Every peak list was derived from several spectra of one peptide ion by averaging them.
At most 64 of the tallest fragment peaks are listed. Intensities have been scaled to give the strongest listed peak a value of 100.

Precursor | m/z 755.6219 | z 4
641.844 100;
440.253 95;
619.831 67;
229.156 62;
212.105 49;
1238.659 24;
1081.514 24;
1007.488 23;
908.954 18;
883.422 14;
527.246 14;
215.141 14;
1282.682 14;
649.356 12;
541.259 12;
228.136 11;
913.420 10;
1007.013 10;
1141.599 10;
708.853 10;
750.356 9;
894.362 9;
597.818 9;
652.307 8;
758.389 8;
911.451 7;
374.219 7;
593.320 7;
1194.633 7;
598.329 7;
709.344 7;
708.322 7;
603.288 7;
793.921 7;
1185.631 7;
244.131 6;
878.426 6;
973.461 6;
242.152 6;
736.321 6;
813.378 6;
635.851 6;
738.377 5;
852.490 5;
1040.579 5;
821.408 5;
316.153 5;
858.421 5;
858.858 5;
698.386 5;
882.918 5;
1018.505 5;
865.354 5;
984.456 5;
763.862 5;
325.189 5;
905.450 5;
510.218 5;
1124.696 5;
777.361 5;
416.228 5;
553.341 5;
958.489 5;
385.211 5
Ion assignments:
y3	374.219
y5	603.288
y6	750.356
y7	913.420
y8	984.456
y9	1081.514
y9^2	541.259
y15^2	858.421
y16^2	908.954
y17^2	958.489
y18^2	1007.013
b6	708.322
b7	821.408
b8	878.426
b9	1007.488
b14^2	763.862
b15^2	813.378
b19^2	1018.505
y13-18^2	738.377
b5-18	527.246
b17-18^2	911.451
Assignment: KTAEDYLGEPVTEAVITVPAYFNDAQR with a sodium ion in place of a proton (+21.982 Da); the site is not settled
Estimated probability: 99%
Lower-ranked matches: none

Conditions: The sample comes from Escherichia coli. Fragmentation = HCD.